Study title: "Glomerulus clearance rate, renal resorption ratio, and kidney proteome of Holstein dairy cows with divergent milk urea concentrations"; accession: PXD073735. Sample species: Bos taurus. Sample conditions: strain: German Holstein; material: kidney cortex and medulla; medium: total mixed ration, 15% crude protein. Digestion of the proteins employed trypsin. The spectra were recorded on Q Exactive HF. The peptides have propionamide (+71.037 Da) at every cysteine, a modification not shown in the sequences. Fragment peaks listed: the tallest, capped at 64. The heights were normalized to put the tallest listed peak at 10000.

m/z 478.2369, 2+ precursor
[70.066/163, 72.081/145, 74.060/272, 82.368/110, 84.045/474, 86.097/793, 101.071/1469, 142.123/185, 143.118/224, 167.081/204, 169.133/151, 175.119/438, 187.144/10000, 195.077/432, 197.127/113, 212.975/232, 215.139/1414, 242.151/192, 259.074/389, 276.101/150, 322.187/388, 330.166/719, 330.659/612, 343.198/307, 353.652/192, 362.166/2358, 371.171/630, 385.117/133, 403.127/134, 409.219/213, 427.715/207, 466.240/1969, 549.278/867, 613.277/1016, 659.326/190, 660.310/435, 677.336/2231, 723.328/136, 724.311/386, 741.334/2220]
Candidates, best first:
* TIQM(ox)GSFR (confidence 99%)
Molecular formula: C40H66N12O13S
Precursor mass error: -0.1 ppm
Explained intensity: 86%
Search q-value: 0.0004
From protein: Canopy 2 homolog (Zebrafish) (CNPY2, Q1LZ72)
Residues: 50-57
Measured neutral mass: 954.459 Da
Peak identities:
ion	m/z
a_2+	187.144
y_6-H2O++	362.166
y_6-CH4SO+	677.336
y_6+	741.334
y_4+	466.240
imm Q	101.071
b_2+	215.139
y_5+	613.277
y_5-CH4SO+	549.278
imm L/I	86.097
y_6++	371.171
imm Q-NH3	84.045
y_1+	175.119
y_2+	322.187
y_6-NH3+	724.311
b_3+	343.198
a_1+	74.060
y_3+	409.219
y_7++	427.715
IQ internal	242.151
QM(ox) internal	276.101
y_6-H2O+	723.328
b_2-H2O+	197.127